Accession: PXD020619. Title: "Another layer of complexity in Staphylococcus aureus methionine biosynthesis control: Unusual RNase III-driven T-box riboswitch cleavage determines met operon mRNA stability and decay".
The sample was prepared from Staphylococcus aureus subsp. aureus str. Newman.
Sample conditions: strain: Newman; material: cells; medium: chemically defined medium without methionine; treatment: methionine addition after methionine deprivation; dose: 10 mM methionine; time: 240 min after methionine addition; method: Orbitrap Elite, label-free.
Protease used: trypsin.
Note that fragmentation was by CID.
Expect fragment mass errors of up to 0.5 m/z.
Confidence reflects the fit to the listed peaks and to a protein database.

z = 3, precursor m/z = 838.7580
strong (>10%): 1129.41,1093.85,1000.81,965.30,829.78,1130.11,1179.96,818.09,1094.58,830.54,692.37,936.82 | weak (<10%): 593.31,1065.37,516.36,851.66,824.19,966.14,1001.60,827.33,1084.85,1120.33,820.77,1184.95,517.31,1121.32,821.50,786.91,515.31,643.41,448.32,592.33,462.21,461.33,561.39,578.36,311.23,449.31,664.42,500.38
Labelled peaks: 311.23: b3-H2O, 515.31: b5, 561.39: y5, 643.41: b7, 786.91: y23+++, 851.66: y15++, 936.82: y17++, 965.30: y18++, 1000.81: y19++, 1065.37: y20++, 1093.85: y21++, 1094.58: y9, 1129.41: y22++, 1179.96: y23++
Putative peptide: [Carbamidomethyl]-VTAGEAGGITQHIGAYQIENDGKK (0.70)
Measured neutral mass: 2513.252 Da